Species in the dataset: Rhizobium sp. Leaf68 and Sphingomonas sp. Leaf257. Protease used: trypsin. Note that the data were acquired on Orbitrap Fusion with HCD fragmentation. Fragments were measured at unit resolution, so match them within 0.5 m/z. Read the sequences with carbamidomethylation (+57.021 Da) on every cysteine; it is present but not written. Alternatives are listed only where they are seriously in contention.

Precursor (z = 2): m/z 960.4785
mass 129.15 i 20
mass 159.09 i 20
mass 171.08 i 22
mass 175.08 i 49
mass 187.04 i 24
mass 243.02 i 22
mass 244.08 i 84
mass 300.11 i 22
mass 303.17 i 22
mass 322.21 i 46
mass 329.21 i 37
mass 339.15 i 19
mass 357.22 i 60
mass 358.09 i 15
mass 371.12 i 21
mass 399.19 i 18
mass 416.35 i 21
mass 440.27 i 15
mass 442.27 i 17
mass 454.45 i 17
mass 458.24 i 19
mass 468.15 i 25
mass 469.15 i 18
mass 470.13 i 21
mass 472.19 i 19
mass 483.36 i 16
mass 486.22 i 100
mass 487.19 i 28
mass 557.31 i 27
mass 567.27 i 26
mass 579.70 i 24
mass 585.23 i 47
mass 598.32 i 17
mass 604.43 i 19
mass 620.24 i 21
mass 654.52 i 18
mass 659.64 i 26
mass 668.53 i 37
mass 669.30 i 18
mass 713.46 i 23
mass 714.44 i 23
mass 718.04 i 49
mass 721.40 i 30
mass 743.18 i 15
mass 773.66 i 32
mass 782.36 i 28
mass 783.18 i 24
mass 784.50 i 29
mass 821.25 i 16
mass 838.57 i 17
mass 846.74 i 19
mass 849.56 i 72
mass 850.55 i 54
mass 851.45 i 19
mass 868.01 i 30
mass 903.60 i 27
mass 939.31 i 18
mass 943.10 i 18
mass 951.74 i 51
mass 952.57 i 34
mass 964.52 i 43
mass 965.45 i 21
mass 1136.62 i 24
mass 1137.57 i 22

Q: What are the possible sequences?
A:
#1 DAGLEVQAGDDGATGFIKR 0.99

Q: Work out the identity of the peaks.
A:
a2 159.09
y1 175.08
b2 187.04
b3 244.08
y2 303.17
a4 329.21
b4-18 339.15
b4 357.22
b4 isotope 358.09
y3 416.35
a5 458.24
b5-18 468.15
b5 486.22
b5 isotope 487.19
a6 557.31
b6-18 567.27
b6 585.23
y12^2+ 604.43
y5 620.24
y13^2+ 668.53
b7 713.46
y14^2+ 718.04
y6 721.40
y15^2+ 782.36
b8 784.50
y8 849.56
b10-17 939.31
parent-18^2+ 951.74
y9 964.52
y9 isotope 965.45
y11 1136.62